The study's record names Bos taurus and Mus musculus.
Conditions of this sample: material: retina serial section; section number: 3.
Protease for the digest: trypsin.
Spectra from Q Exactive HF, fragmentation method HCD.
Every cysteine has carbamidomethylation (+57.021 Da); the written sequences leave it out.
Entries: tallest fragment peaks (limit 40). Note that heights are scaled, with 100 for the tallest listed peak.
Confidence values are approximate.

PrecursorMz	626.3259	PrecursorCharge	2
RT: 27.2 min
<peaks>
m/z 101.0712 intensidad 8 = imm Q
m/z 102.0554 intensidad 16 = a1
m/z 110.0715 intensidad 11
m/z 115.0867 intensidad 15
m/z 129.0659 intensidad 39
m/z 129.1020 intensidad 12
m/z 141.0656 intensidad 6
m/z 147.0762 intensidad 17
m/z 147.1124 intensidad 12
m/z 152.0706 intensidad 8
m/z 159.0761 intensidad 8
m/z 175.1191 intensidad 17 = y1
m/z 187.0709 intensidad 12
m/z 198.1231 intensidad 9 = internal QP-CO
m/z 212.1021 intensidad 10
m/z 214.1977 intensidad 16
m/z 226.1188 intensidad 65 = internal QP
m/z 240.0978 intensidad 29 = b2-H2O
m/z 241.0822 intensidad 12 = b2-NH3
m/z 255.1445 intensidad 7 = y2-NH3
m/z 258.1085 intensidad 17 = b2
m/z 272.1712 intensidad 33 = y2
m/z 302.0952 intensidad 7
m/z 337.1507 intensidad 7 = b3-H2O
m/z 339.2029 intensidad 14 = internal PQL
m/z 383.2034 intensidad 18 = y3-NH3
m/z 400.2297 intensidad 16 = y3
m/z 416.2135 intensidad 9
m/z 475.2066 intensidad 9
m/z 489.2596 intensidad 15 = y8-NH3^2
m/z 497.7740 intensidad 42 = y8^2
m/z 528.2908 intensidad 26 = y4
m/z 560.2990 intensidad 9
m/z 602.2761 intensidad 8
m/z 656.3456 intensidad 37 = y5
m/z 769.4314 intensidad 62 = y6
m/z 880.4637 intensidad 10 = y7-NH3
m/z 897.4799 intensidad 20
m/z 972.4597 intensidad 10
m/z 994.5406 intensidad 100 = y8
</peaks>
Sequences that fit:
1. EQPQLQQQPR [99%]
Modified residues: none | Theoretical neutral mass: 1250.6367 Da | Mass error: +0.4 ppm | Bonds covered: 7 of 9 | Protein's organism: Mus musculus